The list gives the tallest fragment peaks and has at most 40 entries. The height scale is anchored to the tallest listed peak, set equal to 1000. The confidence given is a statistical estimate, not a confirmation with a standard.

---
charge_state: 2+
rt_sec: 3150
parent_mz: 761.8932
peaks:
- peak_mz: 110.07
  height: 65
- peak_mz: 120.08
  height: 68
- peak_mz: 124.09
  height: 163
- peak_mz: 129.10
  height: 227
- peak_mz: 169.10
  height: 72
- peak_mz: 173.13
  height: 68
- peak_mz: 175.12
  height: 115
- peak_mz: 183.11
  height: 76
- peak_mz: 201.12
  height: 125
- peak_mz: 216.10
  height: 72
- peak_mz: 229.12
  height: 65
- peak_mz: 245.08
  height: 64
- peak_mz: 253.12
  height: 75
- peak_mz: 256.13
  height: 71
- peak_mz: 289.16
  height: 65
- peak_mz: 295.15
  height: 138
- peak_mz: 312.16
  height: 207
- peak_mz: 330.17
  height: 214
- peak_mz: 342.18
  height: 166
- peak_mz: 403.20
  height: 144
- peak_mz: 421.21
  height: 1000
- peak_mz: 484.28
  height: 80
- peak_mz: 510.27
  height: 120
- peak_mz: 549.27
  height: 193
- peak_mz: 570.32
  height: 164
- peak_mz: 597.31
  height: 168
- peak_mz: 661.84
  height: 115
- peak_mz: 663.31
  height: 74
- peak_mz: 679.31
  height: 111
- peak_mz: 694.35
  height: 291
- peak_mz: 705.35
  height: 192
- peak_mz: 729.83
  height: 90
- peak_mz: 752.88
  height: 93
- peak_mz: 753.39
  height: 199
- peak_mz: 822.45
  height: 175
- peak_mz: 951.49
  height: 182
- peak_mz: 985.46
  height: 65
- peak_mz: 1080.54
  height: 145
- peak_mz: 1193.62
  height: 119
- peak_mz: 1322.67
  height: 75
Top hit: LSELEEKYEINR
Assignment confidence: 99%
Molecular formula: C66H107N17O24
Matched intensity: 60%
Ions assigned:
ion	m/z
y1	175.12
y2	289.16
y5	694.35
y6	822.45
y7	951.49
y8	1080.54
y9	1193.62
y9^2+	597.31
y10	1322.67
y10^2+	661.84
y11^2+	705.35
b2	201.12
b3	330.17
b2-H2O	183.11
b3-H2O	312.16
a2	173.13
prec-H2O^2+	752.88
internal EKY-H2O	403.20
internal EKY	421.21

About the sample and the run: Digestion enzyme: trypsin. Instrument: Q Exactive, HCD.